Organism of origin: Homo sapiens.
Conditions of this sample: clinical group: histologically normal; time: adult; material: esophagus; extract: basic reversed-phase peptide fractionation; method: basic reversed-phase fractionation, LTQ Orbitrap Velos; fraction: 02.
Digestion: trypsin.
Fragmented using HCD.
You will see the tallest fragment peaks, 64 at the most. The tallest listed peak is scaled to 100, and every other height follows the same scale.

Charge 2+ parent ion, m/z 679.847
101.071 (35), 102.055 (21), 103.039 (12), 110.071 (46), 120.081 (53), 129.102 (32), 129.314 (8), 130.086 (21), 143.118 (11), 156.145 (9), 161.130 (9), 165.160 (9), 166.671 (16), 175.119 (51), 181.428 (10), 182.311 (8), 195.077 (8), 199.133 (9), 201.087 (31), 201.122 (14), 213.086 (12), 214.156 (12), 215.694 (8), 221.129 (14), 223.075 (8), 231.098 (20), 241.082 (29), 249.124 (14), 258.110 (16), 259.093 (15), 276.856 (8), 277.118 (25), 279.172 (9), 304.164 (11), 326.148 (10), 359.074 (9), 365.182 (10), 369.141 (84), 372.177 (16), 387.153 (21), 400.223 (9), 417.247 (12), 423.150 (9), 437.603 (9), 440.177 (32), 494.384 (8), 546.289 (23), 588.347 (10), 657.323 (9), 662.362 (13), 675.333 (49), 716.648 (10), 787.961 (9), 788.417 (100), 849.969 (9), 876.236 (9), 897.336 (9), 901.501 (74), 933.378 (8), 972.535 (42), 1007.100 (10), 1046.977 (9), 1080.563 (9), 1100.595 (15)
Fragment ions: 175.119 is y1, 304.164 is y2, 417.247 is y3, 546.289 is y4, 675.333 is y5, 788.417 is y6, 901.501 is y7, 972.535 is y8, 1100.595 is y9, 259.093 is b2, 387.153 is b3, 400.223 is y3-NH3, 657.323 is y5-H2O, 241.082 is b2-H2O, 369.141 is b3-H2O, 440.177 is b4-H2O, 102.055 is a1, 231.098 is a2, 258.110 is internal-EQ, 372.177 is internal-LEE, 101.071 is imm Q
Top hit: Q(+0.98)EQALLEEIER
Assignment confidence: 99%
Share of listed intensity explained: 54%
Taxon: Homo sapiens